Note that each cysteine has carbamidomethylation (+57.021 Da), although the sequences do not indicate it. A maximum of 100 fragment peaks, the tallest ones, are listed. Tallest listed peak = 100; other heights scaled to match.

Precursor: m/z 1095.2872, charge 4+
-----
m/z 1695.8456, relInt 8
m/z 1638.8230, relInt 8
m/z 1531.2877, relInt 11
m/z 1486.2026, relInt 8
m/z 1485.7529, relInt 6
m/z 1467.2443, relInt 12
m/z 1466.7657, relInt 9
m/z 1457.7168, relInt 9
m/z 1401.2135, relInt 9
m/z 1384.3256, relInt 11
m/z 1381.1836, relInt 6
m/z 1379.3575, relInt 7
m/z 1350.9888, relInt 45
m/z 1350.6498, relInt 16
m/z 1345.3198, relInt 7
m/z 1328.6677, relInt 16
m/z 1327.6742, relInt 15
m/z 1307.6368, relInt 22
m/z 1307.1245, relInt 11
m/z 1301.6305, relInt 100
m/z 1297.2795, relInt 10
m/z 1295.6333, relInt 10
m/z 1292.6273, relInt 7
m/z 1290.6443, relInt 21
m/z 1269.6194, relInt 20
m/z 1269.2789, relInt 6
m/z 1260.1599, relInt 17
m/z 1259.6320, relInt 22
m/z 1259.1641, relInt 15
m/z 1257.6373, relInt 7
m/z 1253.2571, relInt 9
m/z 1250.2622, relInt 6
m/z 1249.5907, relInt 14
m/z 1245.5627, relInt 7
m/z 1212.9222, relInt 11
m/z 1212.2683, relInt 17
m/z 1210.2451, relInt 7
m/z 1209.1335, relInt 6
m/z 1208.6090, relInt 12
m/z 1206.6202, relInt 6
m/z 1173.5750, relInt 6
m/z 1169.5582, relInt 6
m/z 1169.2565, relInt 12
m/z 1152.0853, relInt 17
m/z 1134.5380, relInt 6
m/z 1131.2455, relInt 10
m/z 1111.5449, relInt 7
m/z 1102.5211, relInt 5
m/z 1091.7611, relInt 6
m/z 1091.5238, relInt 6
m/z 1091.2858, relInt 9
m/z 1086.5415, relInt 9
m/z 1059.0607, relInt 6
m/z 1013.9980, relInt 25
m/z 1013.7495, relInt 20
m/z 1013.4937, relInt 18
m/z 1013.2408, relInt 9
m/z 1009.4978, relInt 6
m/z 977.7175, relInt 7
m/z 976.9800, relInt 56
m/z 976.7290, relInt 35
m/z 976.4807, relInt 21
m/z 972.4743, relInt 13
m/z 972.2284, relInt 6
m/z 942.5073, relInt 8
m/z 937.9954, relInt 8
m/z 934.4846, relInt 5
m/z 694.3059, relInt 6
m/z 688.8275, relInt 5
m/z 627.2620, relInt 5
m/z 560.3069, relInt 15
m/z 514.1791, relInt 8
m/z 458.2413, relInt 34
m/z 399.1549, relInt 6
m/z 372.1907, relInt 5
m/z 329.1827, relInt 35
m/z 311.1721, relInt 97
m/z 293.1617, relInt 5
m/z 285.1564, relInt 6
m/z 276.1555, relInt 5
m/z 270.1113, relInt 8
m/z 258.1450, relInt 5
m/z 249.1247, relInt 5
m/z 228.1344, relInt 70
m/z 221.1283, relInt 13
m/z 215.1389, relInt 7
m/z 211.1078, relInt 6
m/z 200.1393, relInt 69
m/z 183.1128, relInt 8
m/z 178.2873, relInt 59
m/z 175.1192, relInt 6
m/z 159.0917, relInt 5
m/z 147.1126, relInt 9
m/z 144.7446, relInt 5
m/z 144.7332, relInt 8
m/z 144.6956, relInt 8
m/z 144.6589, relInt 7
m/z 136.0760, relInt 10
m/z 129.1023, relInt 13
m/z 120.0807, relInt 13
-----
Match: NLTFPGDEDLSEKMFHTLGELETVRLDGEGITCIGNLEK
Confidence: near certain, 99%
Mods: only the fixed ones | Mass error: +1.2 ppm | Share of listed intensity explained: 58% | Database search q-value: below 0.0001
Matched peaks: 1301.63: y35³⁺; 311.17: b3-H2O; 228.13: b2; 200.14: a2; 1350.99: y36³⁺ 13C; 329.18: b3; 458.24: b4-H2O; 1014.00: y36⁴⁺ 13C3; 1290.64: y12; 1269.62: y34³⁺ 13C; 1013.75: y36⁴⁺ 13C2; 1013.49: y36⁴⁺ 13C; 1152.09: y21²⁺; 1350.65: y36³⁺; 560.31: y5; 1327.67: y24²⁺; 1259.16: y23²⁺; 129.10: y1-H2O; 221.13: internal-TF-CO; 120.08: imm F; 1208.61: y22²⁺; 1384.33: y37³⁺; 1086.54: y10-H2O; 1457.72: y26-H2O²⁺; 1401.21: y25²⁺; 147.11: y1; 1013.24: y36⁴⁺; 938.00: y17²⁺; 514.18: internal-PGDED; 1638.82: y29²⁺; 270.11: internal-PGD; 1292.63: b35³⁺; 215.14: internal-LT; 1059.06: y19²⁺; 1269.28: y34³⁺; 1250.26: y33³⁺; 399.15: internal-PGDE; 211.11: b2-NH3; 285.16: internal-IGN; 1102.52: b10; 627.26: internal-PGDEDL; 276.16: y2; 258.15: y2-H2O; 249.12: internal-TF; 934.48: y8

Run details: The analysed material came from Mus musculus. Enzyme used for proteolysis: trypsin. Acquisition details: instrument LTQ Orbitrap Elite, fragmentation HCD.